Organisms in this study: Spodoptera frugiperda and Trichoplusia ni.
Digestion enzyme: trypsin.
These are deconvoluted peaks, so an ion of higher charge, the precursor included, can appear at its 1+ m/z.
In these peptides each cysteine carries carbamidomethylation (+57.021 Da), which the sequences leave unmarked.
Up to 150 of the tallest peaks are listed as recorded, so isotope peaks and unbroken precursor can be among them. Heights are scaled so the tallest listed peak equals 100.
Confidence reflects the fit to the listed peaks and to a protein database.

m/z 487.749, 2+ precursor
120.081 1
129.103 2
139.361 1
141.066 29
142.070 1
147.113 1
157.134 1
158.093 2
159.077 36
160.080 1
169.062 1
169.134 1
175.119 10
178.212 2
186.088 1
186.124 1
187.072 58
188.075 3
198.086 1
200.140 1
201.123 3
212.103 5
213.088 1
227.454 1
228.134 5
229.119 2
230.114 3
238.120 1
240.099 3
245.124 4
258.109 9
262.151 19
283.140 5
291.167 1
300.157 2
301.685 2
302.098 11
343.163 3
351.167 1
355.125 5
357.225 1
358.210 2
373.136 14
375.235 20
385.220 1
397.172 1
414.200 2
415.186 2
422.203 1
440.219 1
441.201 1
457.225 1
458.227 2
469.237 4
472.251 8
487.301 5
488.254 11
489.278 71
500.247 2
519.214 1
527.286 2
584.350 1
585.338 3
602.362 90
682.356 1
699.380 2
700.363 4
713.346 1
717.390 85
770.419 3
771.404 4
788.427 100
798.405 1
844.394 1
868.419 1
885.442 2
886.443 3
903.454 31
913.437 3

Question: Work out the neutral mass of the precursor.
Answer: 973.483 Da, calculated as (m/z − 1.00728) × 2.

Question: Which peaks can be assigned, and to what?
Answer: 175.119 y1 | 262.151 y2 | 375.235 y3 | 602.362 y5 | 301.685 y5++ | 717.390 y6 | 788.427 y7 | 903.454 y8 | 187.072 b2 | 258.109 b3 | 373.136 b4 | 713.346 b7 | 158.093 y1-NH3 | 245.124 y2-NH3 | 357.225 y3-H2O | 358.210 y3-NH3 | 472.251 y4-NH3 | 584.350 y5-H2O | 585.338 y5-NH3 | 699.380 y6-H2O | 700.363 y6-NH3 | 770.419 y7-H2O | 771.404 y7-NH3 | 885.442 y8-H2O | 169.062 b2-H2O | 240.099 b3-H2O | 355.125 b4-H2O | 159.077 a2 | 230.114 a3 | 200.140 internal LN-CO | 201.123 internal LS | 228.134 internal LN | 229.119 internal DL | 300.157 internal ADL | 302.098 internal DAD | 343.163 internal DLN | 414.200 internal ADLN | 415.186 internal DADL | 160.080 a2 isotope | 188.075 b2 isotope

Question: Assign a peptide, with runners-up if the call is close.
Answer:
#1 ADADLNLSR: secure, 99%

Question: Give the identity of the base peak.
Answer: That's y7 at m/z 788.427, in other words the last 7 residues (ADLNLSR), charge 1+.